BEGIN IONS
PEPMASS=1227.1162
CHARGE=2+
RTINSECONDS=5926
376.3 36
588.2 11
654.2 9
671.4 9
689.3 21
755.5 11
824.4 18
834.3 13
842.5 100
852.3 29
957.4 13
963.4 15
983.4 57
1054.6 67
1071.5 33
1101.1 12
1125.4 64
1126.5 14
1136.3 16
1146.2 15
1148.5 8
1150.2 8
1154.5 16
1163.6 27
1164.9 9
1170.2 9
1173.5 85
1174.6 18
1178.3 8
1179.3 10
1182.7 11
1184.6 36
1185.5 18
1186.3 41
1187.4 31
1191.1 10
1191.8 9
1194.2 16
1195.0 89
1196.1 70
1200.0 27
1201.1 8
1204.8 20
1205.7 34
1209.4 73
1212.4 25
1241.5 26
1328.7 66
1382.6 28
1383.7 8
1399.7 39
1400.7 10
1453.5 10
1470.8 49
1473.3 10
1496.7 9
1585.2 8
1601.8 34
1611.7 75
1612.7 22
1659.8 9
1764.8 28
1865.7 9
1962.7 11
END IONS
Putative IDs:
#1 (+229.16)-TIGSTYMAASGLNDSTYDK(+229.16)	99%
Mods: a TMT 6/10/11-plex tag on the N-terminus and a TMT 6/10/11-plex tag on K19 | Mass error: -0.8 ppm | Explained intensity: 58% | Bond coverage: 15 of 18 | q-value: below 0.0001 | Species: Mus musculus | Measured neutral mass: 2452.218 Da
Explained peaks: y1 (376.3), b4 (588.2), y3 (654.2), b5-18 (671.4), b5 (689.3), y4 (755.5), a6 or y5-18 (824.4), b6-18 (834.3), y5 (842.5), b6 (852.3), y6 (957.4), b7 (983.4), b8 (1054.6), y7 (1071.5), b9 (1125.4), b9 13C (1126.5), y8 (1184.6), y8 13C (1185.5), b10 (1212.4), y9 (1241.5), y10 (1328.7), b12 (1382.6), b12 13C (1383.7), y11 (1399.7), y11 13C (1400.7), y12 (1470.8), b13 (1496.7), y13 (1601.8), b14 (1611.7), b14 13C (1612.7), y14 (1764.8), y15 (1865.7), b17 (1962.7)

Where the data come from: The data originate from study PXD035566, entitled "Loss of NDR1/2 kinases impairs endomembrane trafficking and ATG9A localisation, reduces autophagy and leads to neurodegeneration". The biological source of the sample is Mus musculus. Sample details: strain: C57BL/6J background; material: hippocampus; time: postnatal day 20; extract: total proteome (phospho-enrichment flow-through), high-pH reversed-phase fraction; tmt mix: 5 control and 5 Ndr1/2 double knockout hippocampi; fraction: high-pH fraction 4. The proteins had been digested by trypsin. Recorded with CID fragmentation (instrument: Orbitrap Eclipse). The fragment scans are low resolution (about ±0.5 m/z).